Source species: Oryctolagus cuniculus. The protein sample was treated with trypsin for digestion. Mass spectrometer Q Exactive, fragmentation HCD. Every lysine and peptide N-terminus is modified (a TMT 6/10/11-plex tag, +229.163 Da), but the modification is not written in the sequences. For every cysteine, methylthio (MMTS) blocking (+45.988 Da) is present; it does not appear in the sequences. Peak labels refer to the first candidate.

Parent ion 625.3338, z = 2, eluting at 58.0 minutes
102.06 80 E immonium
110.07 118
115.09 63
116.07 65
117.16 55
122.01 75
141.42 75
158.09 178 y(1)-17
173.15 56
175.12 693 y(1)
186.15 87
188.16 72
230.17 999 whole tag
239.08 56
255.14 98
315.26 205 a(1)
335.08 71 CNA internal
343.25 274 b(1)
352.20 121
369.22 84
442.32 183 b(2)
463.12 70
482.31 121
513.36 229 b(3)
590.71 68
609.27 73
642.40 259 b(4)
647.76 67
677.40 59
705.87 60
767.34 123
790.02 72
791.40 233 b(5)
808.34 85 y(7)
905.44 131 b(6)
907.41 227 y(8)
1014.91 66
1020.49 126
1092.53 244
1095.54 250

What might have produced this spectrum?
IVAECNAVR - 99%

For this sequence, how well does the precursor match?
With a calculated m/z of 625.3334, the error comes to +0.7 ppm.